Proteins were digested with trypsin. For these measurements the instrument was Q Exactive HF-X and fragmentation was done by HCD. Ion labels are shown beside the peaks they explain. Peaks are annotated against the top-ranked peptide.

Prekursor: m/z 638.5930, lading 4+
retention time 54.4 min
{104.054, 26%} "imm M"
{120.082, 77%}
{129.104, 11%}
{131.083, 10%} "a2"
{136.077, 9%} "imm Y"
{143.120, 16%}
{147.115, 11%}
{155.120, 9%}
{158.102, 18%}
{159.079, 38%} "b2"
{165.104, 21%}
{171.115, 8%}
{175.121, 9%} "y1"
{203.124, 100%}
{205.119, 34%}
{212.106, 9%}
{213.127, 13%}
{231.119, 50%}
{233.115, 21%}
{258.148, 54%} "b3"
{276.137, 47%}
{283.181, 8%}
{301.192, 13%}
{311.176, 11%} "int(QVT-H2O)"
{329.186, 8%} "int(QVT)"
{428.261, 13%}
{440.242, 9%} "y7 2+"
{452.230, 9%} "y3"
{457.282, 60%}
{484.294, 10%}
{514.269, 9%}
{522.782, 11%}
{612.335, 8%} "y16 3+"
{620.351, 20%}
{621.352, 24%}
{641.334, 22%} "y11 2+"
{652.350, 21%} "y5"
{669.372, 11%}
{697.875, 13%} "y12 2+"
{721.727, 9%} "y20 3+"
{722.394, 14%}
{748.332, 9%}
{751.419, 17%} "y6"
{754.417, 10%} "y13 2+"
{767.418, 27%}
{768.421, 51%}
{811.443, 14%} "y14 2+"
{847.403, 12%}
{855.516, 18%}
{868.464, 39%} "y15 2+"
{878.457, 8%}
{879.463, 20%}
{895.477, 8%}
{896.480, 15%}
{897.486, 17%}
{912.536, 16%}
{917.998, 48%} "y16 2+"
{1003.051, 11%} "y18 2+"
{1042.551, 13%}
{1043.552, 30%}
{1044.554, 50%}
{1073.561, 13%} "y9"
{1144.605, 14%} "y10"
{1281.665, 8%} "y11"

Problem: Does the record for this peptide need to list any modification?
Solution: The answer is no.

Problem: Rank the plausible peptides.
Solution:
  TGVMGTGIVNNLLHAGHQVTVYNR (99%)

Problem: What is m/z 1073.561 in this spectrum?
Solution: m/z 1073.561 is assigned as y9, that is, the last 9 residues (GHQVTVYNR), charge 1+.

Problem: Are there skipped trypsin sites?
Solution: Zero missed sites.